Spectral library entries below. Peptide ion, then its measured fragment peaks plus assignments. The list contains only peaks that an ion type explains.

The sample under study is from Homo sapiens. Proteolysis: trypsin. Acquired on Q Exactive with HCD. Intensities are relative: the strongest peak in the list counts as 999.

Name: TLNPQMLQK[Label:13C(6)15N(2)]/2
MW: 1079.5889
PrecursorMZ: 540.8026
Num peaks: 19
101.072 141 imm Q
137.117 117 y1-18
155.128 104 y1
187.145 999 a2
197.129 60 b2-18
215.139 350 b2
226.119 92 PQ internal
228.136 40 LN internal
266.159 43 y2-17
283.185 37 y2
329.183 60 b3
340.164 42 NPQ internal
357.159 78 PQM internal
376.716 91 y6^2
470.244 45 PQML internal
527.310 58 y4
655.369 62 y5
752.425 324 y6
866.470 245 y7
Confidence: 99%

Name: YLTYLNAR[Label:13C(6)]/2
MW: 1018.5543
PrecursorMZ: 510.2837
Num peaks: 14
136.076 999 imm Y
181.139 82 y1
237.125 57 TY-28 internal
249.160 542 a2
265.118 37 TY internal
277.155 116 b2
349.192 49 y3-17
366.222 68 y3
419.746 37 y7-18^2
479.303 147 y4
501.277 47 parent-18^2
642.366 226 y5
743.415 783 y6
856.499 90 y7
Confidence: 99%

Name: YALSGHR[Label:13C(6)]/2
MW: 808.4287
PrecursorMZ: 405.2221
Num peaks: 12
110.072 375 imm H
136.076 999 imm Y
181.140 158 y1
207.114 494 a2
235.108 181 b2
288.172 34 y5^2
375.222 90 y3
395.205 36 LSGH internal
445.222 28 y4-17
462.253 354 y4
575.337 464 y5
646.373 265 y6
Confidence: 99%

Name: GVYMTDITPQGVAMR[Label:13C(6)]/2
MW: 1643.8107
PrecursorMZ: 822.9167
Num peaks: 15
101.072 118 imm Q
129.103 145 a2
136.076 998 imm Y
157.098 126 b2
181.140 122 y1
199.108 204 TP internal
263.142 114 VY internal
320.161 390 b3
539.299 139 y5
764.420 999 y7
865.473 748 y8
978.543 302 y9
1093.588 338 y10
1194.630 615 y11
1325.639 222 y12
Confidence: 99%

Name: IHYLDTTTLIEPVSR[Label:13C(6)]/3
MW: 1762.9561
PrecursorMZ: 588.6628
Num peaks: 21
110.072 171 imm H
136.076 525 imm Y
169.134 191 PV-28 internal
175.120 97 y3-18^2
181.139 166 y1
187.145 121 TL-28 internal
197.129 114 PV internal
215.140 115 TL internal
232.650 127 y4^2
251.150 174 b2
268.172 134 y2
414.218 138 b3
447.272 81 y4-17
464.294 999 y4
575.323 102 y5-18
593.337 579 y5
642.327 100 b5
706.422 579 y6
819.505 167 y7
927.461 165 b8-18
945.468 89 b8
Confidence: 99%